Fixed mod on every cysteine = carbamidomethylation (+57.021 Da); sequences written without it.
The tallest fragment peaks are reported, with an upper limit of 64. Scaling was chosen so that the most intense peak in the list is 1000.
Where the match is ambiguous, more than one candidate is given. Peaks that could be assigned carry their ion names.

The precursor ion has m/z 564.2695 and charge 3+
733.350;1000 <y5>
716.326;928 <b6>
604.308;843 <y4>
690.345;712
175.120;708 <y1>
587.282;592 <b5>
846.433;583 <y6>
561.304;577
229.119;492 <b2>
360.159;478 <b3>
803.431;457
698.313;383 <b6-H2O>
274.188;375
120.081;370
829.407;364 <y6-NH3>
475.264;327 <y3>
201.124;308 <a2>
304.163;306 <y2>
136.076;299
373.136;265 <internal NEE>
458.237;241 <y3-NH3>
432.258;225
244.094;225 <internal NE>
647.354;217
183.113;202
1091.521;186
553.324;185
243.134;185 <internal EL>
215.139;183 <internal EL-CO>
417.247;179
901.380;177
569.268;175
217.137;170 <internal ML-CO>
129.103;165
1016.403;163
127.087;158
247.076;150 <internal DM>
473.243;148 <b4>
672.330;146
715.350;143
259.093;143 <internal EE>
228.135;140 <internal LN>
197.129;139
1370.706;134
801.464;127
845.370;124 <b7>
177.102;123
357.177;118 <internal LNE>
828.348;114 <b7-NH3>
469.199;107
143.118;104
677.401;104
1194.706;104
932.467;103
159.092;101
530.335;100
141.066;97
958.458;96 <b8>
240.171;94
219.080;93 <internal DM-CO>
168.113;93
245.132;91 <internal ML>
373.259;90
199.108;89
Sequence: LDMLNEELEEK(carb)ER
How sure: probable
PTMs: carbamylation on K11; Formula: C69H115N19O28S; Calculated mass: 1689.7880 Da; Explained intensity: 59%; Protein: Chaperone protein ClpB (clpB, A0A7H8UE04); Location: 441-453; Protein's organism: Enterobacter cloacae; Measured neutral mass: 1689.787 Da

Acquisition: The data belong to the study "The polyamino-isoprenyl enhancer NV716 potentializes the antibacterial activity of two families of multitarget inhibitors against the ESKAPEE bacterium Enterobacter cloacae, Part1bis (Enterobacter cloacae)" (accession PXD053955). Sample species: Enterobacter cloacae. Sample details: strain: ATCC 23355; material: cell lysate; extract: streptavidin enrichment of click-labelled proteins. enzyme=trypsin. Instrument used: Q Exactive Plus. Where isotope peaks gave a fragment's charge, it was converted to its singly charged m/z.